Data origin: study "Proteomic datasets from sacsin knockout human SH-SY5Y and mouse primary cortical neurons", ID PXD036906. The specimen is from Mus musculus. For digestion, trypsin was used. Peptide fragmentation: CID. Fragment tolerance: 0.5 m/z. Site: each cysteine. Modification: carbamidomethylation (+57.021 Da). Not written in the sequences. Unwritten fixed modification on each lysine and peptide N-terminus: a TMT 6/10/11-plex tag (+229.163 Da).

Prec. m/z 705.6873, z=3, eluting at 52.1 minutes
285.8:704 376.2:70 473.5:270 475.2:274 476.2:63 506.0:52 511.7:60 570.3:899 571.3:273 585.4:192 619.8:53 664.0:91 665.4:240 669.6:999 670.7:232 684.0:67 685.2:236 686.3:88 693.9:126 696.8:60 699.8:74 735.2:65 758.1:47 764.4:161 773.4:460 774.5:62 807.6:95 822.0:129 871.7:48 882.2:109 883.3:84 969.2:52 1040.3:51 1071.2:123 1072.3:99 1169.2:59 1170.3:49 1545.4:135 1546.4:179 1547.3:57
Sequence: SSAPYFSAECTDPPK
Probability correct: 99%
Elemental formula: C88[13C]8H145N19[15N]2O30S
Matched intensity: 64%
Cleavages seen: 10 of 14
Order not shown by the fragments: S1-A3, P4-Y5, P14-K15
Ion assignments: y3++ = 285.8 | y2 or y6++ = 473.5 | b3 = 475.2 | b8-H2O++ = 511.7 | y3 = 570.3 | y3 13C = 571.3 | b9++ = 585.4 | b10++ = 665.4 | y4 = 685.2 | y4 13C = 686.3 | prec-H2O+++ = 699.8 | b5 = 735.2 | b12-H2O++ = 764.4 | b12++ = 773.4 | b13++ = 822.0 | b6 = 882.2 | b7 = 969.2 | b8 = 1040.3 | b9 = 1169.2 | b9 13C = 1170.3 | b12 = 1545.4